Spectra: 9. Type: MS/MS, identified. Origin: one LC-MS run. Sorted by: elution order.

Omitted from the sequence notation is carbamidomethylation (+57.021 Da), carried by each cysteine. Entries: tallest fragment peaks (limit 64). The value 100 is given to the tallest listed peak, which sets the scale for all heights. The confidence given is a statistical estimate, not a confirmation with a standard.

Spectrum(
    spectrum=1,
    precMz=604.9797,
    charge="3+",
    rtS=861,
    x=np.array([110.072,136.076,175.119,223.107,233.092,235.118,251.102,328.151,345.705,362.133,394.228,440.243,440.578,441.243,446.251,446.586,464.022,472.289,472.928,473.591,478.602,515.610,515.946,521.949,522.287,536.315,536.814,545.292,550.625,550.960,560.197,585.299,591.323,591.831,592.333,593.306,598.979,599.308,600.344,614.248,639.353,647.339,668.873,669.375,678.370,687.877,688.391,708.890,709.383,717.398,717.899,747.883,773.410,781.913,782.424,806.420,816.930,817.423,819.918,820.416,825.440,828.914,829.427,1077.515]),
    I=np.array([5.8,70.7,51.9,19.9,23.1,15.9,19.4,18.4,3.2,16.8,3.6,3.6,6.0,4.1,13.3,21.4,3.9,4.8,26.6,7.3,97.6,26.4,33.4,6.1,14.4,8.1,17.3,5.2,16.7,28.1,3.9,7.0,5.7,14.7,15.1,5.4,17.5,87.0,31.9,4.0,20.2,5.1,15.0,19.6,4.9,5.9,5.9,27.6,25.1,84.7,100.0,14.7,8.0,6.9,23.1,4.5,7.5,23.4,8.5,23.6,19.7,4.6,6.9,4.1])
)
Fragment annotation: H immonium 110.072, Y immonium 136.076, y1+ 175.119, a2+ 223.107, b2-H2O+ 233.092, PH internal 235.118, b2+ 251.102, y5++ 345.705, b3-H2O+ 362.133, y6++ 394.228, y7++ 472.289, y11+++ 478.602, y8++ 536.315, y13+++ 550.625, y13+++ 13C 550.960, y9-NH3++ 591.831, y9-NH3++ 13C 592.333, prec-H2O+++ 598.979, prec-NH3+++ 599.308, y9++ 600.344, b5+ 614.248, PHQQR internal 647.339, y10++ 668.873, y10++ 13C 669.375, y11-NH3++ 708.890, y11++ 717.398, y11++ 13C 717.899, y12-NH3++ 773.410, y12++ 781.913, y13-NH3++ 816.930, b13++ 819.918, y13++ 825.440
Rank 1: YSEPHQQRPPVYRR
Match confidence: very high
Modified residues: none; Calculated mass: 1811.9179 Da; Explained intensity: 68%

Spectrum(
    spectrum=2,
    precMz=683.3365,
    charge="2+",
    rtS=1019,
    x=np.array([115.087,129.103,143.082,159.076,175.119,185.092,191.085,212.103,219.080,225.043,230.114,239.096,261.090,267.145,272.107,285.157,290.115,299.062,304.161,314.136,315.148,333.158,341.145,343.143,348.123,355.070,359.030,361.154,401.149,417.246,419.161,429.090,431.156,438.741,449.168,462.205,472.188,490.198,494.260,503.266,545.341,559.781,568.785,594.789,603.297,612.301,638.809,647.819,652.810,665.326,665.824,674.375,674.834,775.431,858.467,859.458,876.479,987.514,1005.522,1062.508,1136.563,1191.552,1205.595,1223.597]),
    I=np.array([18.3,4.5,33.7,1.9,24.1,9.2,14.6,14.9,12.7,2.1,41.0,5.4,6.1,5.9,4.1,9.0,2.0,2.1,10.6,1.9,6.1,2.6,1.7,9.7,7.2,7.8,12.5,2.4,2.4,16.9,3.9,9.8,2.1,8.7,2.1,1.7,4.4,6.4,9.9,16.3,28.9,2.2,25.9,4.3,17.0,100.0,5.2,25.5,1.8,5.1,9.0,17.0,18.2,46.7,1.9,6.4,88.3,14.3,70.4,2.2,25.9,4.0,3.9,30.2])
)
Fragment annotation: a2+ 115.087, b2+ 143.082, AS internal 159.076, y1+ 175.119, SM-CO internal 191.085, b3-H2O+ 212.103, SM internal 219.080, b3+ 230.114, ME internal 261.090, ASM-H2O internal 272.107, ASM internal 290.115, y2+ 304.161, a4+ 333.158, b4-H2O+ 343.143, SME internal 348.123, b4+ 361.154, y3+ 417.246, ASME internal 419.161, y7++ 438.741, SMET internal 449.168, a5+ 462.205, b5-H2O+ 472.188, b5+ 490.198, y8-H2O++ 494.260, y8++ 503.266, y4+ 545.341, y9-H2O++ 559.781, y9++ 568.785, y10-H2O++ 603.297, y10++ 612.301, y11-H2O++ 638.809, y11++ 647.819, y6+ 775.431, y7-H2O+ 858.467, y7-NH3+ 859.458, y7+ 876.479, y8-H2O+ 987.514, y8+ 1005.522, b10+ 1062.508, y9+ 1136.563, b11+ 1191.552, y10-H2O+ 1205.595, y10+ 1223.597
Rank 1: AASMETTEKLER
Match confidence: very high
Modified residues: none; Calculated mass: 1364.6606 Da; Explained intensity: 85%

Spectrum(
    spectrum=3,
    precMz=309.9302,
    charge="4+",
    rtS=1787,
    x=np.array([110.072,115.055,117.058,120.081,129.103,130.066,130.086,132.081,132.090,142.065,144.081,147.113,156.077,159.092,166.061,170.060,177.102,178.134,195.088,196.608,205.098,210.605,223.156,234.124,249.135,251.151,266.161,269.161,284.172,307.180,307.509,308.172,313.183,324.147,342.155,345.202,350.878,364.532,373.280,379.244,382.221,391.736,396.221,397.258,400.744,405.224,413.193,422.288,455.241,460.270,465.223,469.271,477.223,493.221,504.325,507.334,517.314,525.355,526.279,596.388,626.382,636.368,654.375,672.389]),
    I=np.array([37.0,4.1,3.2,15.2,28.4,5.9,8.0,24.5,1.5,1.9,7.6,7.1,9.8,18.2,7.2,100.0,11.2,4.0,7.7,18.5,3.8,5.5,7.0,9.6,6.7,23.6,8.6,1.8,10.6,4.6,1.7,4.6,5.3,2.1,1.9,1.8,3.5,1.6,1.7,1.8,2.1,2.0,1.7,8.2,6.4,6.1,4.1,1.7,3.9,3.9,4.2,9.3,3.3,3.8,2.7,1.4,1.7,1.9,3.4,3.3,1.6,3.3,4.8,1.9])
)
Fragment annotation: H immonium 110.072, F immonium 120.081, y1-H2O+ 129.103, y1-NH3+ 130.086, y1+ 147.113, W immonium 159.092, y2-H2O+ 266.161, y2+ 284.172, LHG internal 308.172, y8+++ 313.183, HGF internal 342.155, y9+++ 350.878, y3-H2O+ 379.244, y3+ 397.258, y7++ 400.744, HGFA internal 413.193, LHGF internal 455.241, y8++ 469.271, y4+ 525.355, y5+ 596.388
Rank 1: WLHGFAKLHK
Match confidence: very high
Modified residues: none; Calculated mass: 1235.6927 Da; Explained intensity: 36%

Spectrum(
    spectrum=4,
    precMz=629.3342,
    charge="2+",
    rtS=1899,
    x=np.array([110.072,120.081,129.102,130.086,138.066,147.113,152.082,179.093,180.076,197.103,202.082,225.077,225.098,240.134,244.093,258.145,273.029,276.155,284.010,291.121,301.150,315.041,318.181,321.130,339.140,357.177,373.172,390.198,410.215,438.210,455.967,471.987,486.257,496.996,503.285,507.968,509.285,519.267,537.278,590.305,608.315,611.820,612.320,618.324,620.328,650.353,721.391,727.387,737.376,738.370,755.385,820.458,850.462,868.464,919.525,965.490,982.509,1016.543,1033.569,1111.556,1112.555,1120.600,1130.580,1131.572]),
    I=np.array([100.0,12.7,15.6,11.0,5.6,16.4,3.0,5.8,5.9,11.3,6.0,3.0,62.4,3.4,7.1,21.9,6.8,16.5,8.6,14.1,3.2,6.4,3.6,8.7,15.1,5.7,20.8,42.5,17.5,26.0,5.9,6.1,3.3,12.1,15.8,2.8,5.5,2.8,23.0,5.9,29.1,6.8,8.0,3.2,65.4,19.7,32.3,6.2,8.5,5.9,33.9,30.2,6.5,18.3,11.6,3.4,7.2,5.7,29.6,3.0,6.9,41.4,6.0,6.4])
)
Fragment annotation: H immonium 110.072, F immonium 120.081, y1-H2O+ 129.102, y1-NH3+ 130.086, y1+ 147.113, a2+ 197.103, SN internal 202.082, b2+ 225.098, NE internal 244.093, y2-H2O+ 258.145, y2+ 276.155, SNV internal 301.150, VAF internal 318.181, b3-H2O+ 321.130, b3+ 339.140, INE internal 357.177, y3-NH3+ 373.172, y3+ 390.198, a4+ 410.215, b4+ 438.210, y4-NH3+ 486.257, y4+ 503.285, a5+ 509.285, b5-H2O+ 519.267, b5+ 537.278, b6-H2O+ 590.305, b6+ 608.315, prec-H2O++ 620.328, y5+ 650.353, y6+ 721.391, a7+ 727.387, b7-H2O+ 737.376, b7+ 755.385, y7+ 820.458, b8-H2O+ 850.462, b8+ 868.464, y8+ 919.525, b9-NH3+ 965.490, b9+ 982.509, y9-NH3+ 1016.543, y9+ 1033.569, b10+ 1111.556, y10+ 1120.600
Rank 1: HSNVVAFINEK
Match confidence: very high
Modified residues: none; Calculated mass: 1256.6513 Da; Explained intensity: 86%

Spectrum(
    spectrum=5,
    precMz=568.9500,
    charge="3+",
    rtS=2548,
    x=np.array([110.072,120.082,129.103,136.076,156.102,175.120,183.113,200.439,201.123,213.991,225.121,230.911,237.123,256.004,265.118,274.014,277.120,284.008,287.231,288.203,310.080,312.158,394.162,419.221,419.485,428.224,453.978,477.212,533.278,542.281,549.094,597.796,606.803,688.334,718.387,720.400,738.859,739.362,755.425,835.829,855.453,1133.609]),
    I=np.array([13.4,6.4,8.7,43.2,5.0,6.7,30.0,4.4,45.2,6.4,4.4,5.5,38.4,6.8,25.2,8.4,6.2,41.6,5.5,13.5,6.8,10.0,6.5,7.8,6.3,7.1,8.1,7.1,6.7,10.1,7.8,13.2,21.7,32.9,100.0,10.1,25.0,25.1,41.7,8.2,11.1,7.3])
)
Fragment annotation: H immonium 110.072, F immonium 120.082, Y immonium 136.076, y1+ 175.120, a2+ 201.123, TY-CO internal 237.123, TY internal 265.118, FQ[Deamidated] internal 277.120, y2+ 288.203, b3-H2O+ 312.158, TYE internal 394.162, y7++ 428.224, y9-H2O++ 533.278, y9++ 542.281, y10-H2O++ 597.796, y10++ 606.803, y11++ 688.334, y6+ 718.387, y12++ 738.859, y12++ 13C 739.362, y7+ 855.453
Rank 1: EVTYELDHPGFQ[Deamidated]IR
Match confidence: high
Modified residues: deamidation on Q12; Calculated mass: 1703.8155 Da; Explained intensity: 66%

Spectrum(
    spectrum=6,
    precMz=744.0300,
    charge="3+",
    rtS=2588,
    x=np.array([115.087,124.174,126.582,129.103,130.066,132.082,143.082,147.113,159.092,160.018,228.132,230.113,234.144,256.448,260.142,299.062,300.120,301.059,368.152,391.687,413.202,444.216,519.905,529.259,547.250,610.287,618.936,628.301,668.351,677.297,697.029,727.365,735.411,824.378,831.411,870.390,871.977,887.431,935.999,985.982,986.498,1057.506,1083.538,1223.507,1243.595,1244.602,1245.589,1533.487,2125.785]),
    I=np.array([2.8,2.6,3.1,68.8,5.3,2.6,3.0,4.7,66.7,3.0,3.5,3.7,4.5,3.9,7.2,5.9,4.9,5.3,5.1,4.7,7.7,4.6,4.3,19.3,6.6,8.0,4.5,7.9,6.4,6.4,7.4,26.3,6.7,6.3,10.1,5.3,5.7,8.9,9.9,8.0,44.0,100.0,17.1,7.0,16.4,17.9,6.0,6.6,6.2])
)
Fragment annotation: y1-H2O+ 129.103, y1+ 147.113, W immonium 159.092, QV internal 228.132, y2+ 234.144, b2+ 260.142, PSD internal 300.120, PSDL internal 413.202, b8++ 444.216, y9++ 529.259, PEANQH internal 677.297, y7+ 831.411, b8+ 887.431, b9+ 986.498, y9+ 1057.506, y10+ 1243.595, y10+ 13C 1244.602
Rank 1: MKPSDLSQVWPEANQHFSK via the M+1 peak
Match confidence: high
Modified residues: none; Calculated mass: 2228.0684 Da; Explained intensity: 66%

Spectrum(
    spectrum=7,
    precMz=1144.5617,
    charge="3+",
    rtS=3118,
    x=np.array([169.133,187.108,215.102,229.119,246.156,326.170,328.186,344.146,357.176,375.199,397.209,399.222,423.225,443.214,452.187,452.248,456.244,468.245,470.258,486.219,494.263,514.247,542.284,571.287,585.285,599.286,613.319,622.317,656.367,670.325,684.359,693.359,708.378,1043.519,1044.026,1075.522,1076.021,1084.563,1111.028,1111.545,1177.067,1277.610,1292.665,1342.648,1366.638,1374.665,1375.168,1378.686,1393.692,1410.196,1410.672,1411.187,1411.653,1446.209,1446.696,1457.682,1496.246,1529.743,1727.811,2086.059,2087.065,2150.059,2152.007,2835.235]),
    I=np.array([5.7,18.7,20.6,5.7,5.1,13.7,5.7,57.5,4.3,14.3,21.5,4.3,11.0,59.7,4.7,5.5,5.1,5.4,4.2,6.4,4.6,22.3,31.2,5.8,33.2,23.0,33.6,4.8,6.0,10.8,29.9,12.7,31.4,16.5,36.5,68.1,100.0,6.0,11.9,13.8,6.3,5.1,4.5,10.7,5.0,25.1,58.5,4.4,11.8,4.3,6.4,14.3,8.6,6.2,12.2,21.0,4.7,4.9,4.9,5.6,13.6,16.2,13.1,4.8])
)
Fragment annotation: a2+ 187.108, b2+ 215.102, VE internal 229.119, y2+ 246.156, PVE internal 326.170, VEV internal 328.186, b3+ 344.146, VEAG internal 357.176, y3+ 375.199, APVE internal 397.209, EVVA internal 399.222, PPVE internal 423.225, b4+ 443.214, PPVEA internal 494.263, b5+ 542.284, PVEAMA internal 599.286, b6+ 613.319, b7+ 684.359, y6+ 708.378, y20-CH4SO++ 1043.519, y20-CH4SO++ 13C 1044.026, y20++ 1075.522, y20++ 13C 1076.021, y9+ 1084.563, y21++ 1111.028, y26++ 1374.665, y26++ 13C 1375.168, y12-CH4SO+ 1393.692, y27++ 1410.196, y12+ 1457.682, y16+ 1727.811, y20+ 2150.059
Rank 1: DVEVVAAPVEAMAPPVEAGAAPM[Oxidation]ETQFPHVEAR
Match confidence: high
Modified residues: oxidation on M23; Calculated mass: 3430.6537 Da; Explained intensity: 74%

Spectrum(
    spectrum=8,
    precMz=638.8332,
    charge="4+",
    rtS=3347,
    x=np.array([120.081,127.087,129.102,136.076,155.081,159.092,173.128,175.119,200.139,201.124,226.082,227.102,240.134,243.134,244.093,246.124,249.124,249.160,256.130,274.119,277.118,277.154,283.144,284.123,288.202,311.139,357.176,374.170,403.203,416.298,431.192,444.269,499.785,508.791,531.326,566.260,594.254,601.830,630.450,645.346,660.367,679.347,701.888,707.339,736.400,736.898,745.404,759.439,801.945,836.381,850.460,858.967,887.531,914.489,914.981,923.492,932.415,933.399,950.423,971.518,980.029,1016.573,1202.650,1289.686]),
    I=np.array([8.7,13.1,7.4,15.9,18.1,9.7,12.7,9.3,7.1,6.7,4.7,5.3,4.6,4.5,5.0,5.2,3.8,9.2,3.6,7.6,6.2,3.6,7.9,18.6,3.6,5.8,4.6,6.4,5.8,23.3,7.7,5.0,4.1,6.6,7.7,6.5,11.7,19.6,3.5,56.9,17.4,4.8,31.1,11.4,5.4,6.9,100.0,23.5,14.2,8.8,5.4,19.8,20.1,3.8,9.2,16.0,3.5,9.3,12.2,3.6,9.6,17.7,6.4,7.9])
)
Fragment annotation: F immonium 120.081, a2+ 127.087, Y immonium 136.076, b2+ 155.081, W immonium 159.092, IS-CO internal 173.128, y1+ 175.119, y3-NH3++ 200.139, IS internal 201.124, EN-H2O internal 226.082, PE internal 227.102, LE internal 243.134, EN internal 244.093, SW-CO internal 246.124, EF-CO internal 249.124, YL-CO internal 249.160, a3+ 256.130, SW internal 274.119, EF internal 277.118, YL internal 277.154, FY-CO internal 283.144, b3+ 284.123, y2+ 288.202, FY internal 311.139, LEN internal 357.176, PEF internal 374.170, y3+ 416.298, b4+ 431.192, y7++ 444.269, y8-H2O++ 499.785, y8++ 508.791, y4+ 531.326, a5+ 566.260, b5+ 594.254, y9++ 601.830, y10++ 645.346, y5+ 660.367, a6+ 679.347, y11++ 701.888, b6+ 707.339, y12-H2O++ 736.400, y12-H2O++ 13C 736.898, y12++ 745.404, y6+ 759.439, y13++ 801.945, b7+ 836.381, y14-NH3++ 850.460, y14++ 858.967, y7+ 887.531, y15-H2O++ 914.489, y15-NH3++ 914.981, y15++ 923.492, b8-H2O+ 932.415, b8-NH3+ 933.399, b8+ 950.423, y16-NH3++ 971.518, y16++ 980.029, y8+ 1016.573, y9+ 1202.650, y10+ 1289.686
Rank 1: GPEFYLENISLSWEKVEDKLR
Match confidence: very high
Modified residues: none; Calculated mass: 2551.2959 Da; Explained intensity: 97%

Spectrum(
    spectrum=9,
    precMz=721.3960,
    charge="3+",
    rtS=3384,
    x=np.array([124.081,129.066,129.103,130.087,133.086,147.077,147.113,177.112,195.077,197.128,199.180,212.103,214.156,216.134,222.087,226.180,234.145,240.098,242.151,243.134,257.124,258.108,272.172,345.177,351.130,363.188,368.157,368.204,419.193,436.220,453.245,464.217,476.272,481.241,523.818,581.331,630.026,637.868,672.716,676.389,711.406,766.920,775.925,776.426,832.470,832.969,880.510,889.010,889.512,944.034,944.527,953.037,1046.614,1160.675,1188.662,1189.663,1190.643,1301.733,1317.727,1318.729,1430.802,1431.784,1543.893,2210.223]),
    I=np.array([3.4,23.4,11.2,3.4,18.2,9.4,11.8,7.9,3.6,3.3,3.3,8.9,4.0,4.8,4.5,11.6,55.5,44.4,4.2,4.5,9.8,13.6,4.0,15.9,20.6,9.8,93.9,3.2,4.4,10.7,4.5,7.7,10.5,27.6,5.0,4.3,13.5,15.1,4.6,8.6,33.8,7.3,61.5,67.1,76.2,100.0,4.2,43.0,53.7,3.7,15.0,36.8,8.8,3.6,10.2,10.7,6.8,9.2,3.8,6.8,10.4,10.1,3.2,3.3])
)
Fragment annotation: y1-H2O+ 129.103, y1-NH3+ 130.087, y1+ 147.113, QL-CO internal 214.156, y2-H2O+ 216.134, y2+ 234.145, b2-H2O+ 240.098, QL internal 242.151, LE internal 243.134, QQ internal 257.124, b2+ 258.108, y3-H2O+ 345.177, y3+ 363.188, b3-H2O+ 368.157, y4+ 476.272, b4-H2O+ 481.241, y9++ 523.818, y10++ 581.331, y11++ 637.868, y6+ 676.389, y12++ 711.406, y13-H2O++ 766.920, y13++ 775.925, y13++ 13C 776.426, y14++ 832.470, y14++ 13C 832.969, y15++ 889.010, y15++ 13C 889.512, y16-H2O++ 944.034, y16-NH3++ 944.527, y16++ 953.037, y9+ 1046.614
Rank 1: EQQLLEFLDRLTSLLESK
Match confidence: very high
Modified residues: none; Calculated mass: 2161.1630 Da; Explained intensity: 77%

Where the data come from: Sample from Homo sapiens. Protease: trypsin. Ions fragmented via HCD.